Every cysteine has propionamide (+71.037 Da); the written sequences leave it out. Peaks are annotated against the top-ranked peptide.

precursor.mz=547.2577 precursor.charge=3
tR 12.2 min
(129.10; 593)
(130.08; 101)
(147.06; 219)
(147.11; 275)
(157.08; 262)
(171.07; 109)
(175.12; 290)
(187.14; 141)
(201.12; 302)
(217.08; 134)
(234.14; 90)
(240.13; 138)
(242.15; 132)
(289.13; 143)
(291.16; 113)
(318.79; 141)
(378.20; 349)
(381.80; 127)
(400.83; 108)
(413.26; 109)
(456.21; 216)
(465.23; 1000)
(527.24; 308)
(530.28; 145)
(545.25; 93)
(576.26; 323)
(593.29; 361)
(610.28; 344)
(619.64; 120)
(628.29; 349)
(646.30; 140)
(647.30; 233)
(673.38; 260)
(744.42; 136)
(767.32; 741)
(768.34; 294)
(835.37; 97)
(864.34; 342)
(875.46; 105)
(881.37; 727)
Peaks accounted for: y1 147.11, y2 234.14, y3 291.16, y4 378.20, y5 465.23, y6 593.29, y8 881.37, b5 545.25, b6 646.30, y1-H2O 129.10, y1-NH3 130.08, y6-NH3 576.26, y8-NH3 864.34, b2-H2O 240.13, b4-H2O 456.21, b5-H2O 527.24, b6-H2O 628.29, DT internal 217.08
Best candidate: EKDTATLNCQSSGSK, very high
Formula: C64H110N20O28S
Theoretical neutral mass: 1638.7519 Da
Error: -0.4 ppm
Cleavages seen: 9 of 14
Protein's organism: Homo sapiens
Precursor neutral mass: 1638.751 Da
Order not shown by the fragments: E1-A5, N8-C9

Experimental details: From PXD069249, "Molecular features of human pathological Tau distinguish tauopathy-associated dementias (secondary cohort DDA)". Organism: Homo sapiens. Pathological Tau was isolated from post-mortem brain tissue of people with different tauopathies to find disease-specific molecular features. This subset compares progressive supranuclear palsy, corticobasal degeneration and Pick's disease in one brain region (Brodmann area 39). Sample conditions: material: brain tissue, Brodmann area 39; extract: sarkosyl-insoluble fraction; clinical group: corticobasal degeneration. The digesting enzyme was trypsin. The instrument was Q Exactive HF, and the fragmentation method was HCD.